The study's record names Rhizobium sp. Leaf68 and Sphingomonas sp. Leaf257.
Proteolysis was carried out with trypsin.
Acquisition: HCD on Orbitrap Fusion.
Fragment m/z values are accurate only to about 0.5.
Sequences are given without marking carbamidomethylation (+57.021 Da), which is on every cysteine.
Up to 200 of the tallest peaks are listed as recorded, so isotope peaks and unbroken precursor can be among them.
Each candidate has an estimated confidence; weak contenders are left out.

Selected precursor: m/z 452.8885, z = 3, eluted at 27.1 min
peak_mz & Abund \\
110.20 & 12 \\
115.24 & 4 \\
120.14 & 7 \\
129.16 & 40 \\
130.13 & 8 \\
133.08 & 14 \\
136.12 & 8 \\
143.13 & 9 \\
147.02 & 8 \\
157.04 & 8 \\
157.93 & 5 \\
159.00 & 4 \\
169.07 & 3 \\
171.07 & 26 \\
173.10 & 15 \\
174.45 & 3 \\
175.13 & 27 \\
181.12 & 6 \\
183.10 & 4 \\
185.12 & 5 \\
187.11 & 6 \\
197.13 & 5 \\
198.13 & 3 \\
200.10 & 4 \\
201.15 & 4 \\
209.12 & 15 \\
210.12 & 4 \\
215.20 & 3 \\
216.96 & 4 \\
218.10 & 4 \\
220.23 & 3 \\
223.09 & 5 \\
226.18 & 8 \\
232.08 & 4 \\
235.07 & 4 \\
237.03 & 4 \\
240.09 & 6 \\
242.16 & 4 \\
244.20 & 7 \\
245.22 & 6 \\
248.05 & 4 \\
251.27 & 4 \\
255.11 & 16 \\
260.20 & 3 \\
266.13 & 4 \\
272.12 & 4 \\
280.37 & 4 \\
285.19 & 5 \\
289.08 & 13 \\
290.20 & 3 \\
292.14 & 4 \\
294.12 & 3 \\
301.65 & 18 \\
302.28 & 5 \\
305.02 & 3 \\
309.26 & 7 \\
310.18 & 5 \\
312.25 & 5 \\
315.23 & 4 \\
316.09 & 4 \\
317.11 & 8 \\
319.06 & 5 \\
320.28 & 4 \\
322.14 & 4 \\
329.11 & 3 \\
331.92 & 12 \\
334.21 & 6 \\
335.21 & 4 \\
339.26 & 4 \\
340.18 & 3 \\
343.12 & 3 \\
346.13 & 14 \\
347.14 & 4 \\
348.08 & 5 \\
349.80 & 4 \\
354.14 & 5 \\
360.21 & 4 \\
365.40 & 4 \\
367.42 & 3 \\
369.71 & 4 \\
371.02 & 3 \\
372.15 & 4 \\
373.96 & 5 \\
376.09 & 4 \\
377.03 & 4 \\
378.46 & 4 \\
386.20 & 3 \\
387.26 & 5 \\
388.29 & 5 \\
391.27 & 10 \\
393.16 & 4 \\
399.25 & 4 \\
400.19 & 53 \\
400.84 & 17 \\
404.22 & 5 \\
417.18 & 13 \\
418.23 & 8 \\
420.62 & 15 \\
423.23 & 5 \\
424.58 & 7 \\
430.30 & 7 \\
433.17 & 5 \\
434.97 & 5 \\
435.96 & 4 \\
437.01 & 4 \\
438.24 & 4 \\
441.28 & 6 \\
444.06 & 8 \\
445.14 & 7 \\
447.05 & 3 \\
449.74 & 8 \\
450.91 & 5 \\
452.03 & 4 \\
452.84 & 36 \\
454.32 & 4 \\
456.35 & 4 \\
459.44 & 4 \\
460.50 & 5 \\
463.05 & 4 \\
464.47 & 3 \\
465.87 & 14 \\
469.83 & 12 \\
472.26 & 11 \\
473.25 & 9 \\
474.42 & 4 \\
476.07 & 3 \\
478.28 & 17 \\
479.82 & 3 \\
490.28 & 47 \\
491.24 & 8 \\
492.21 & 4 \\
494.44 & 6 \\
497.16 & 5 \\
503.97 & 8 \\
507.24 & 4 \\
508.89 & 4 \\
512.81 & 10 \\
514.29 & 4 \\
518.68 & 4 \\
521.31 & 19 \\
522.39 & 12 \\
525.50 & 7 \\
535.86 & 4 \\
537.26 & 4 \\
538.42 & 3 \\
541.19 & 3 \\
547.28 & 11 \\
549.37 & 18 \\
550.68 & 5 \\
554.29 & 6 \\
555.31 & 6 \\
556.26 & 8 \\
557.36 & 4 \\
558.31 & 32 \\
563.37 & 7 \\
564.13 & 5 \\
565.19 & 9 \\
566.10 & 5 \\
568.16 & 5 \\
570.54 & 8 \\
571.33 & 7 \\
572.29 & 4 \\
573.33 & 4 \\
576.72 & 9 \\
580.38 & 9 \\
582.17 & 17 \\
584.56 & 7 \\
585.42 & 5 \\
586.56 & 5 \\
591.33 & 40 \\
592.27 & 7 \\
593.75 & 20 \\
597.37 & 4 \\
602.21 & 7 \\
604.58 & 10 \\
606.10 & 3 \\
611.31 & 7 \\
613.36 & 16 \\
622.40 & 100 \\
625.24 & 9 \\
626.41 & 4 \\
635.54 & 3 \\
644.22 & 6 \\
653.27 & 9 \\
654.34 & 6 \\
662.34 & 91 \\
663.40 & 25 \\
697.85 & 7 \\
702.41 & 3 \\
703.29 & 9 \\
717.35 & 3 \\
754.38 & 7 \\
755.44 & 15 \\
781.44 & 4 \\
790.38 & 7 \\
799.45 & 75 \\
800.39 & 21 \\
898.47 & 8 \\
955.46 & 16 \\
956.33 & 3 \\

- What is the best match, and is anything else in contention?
  IGACGVHATPMSR
P(correct): 0.99

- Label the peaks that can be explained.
  175.13 = y1, 490.28 = y4, 591.33 = y5, 662.34 = y6, 331.92 = y6 2+, 799.45 = y7, 400.19 = y7 2+, 898.47 = y8, 449.74 = y8 2+, 955.46 = y9, 478.28 = y9 2+, 593.75 = y11 2+, 622.40 = y12 2+, 171.07 = b2, 242.16 = b3, 472.26 = y4-H2O, 143.13 = a2, 558.31 = b6 or y10 2+, 110.20 = immonium H, 491.24 = y4 isotope, 592.27 = y5 isotope, 663.40 = y6 isotope, 800.39 = y7 isotope, 956.33 = y9 isotope

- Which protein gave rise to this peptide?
  Endonuclease/exonuclease/phosphatase family protein (N4G62_00945, A0ABU5LKY1, Sphingomonas sanguinis), residues 204 to 216.

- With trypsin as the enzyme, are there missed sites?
  There are none.

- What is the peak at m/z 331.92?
  m/z 331.92 corresponds to y6 2+, i.e. the last 6 residues (ATPMSR), charge 2+.